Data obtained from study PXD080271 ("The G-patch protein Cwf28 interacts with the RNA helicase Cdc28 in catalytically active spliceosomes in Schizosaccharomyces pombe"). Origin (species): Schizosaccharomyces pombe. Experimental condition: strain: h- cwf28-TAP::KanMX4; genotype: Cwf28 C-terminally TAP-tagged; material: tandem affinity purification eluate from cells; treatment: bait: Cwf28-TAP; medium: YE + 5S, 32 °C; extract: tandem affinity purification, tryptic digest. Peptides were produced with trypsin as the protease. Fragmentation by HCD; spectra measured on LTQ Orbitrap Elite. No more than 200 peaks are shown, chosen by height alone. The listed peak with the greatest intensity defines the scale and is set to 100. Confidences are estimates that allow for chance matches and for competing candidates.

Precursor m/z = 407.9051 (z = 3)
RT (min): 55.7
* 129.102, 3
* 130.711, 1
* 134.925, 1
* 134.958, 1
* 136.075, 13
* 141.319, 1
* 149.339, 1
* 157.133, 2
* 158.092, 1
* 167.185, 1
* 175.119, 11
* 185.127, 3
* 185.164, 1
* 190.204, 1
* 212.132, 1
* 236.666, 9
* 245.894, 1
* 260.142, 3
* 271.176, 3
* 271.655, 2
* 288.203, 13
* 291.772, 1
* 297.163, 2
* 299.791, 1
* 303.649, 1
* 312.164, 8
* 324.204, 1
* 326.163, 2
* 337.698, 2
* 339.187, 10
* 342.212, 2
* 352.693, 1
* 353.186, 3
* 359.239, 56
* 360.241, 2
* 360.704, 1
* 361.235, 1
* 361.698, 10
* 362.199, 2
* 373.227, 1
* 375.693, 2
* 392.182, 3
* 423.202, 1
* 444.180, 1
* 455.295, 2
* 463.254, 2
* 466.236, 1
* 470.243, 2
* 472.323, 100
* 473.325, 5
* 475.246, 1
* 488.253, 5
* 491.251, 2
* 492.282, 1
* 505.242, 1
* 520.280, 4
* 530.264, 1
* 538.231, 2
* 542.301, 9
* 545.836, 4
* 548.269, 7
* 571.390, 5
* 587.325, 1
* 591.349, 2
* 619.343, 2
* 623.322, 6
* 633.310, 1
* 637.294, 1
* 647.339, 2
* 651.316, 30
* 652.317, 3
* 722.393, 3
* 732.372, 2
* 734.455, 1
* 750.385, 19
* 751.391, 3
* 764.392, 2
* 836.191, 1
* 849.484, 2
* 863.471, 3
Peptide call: MKLDYVLALR
Chance of being right: 99%
Intensity explained: 78%
Bond coverage: 9 of 9
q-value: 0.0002
Precursor neutral mass: 1220.693 Da
Order not fixed by the main ion series: none
Labelled peaks:
175.119 y1
288.203 y2
359.239 y3
472.323 y4
236.666 y4++
571.390 y5
734.455 y6
849.484 y7
545.836 y9++
260.142 b2
373.227 b3
488.253 b4
651.316 b5
326.163 b5++
750.385 b6
375.693 b6++
863.471 b7
158.092 y1-NH3
271.176 y2-NH3
342.212 y3-NH3
455.295 y4-NH3
470.243 b4-H2O
633.310 b5-H2O
732.372 b6-H2O
623.322 a5
722.393 a6
157.133 LA-CO internal
185.127 LA internal
392.182 LDY internal
491.251 LDYV internal
520.280 KLDY internal
136.075 imm. Y
360.241 y3 isotope
473.325 y4 isotope
652.317 b5 isotope
751.391 b6 isotope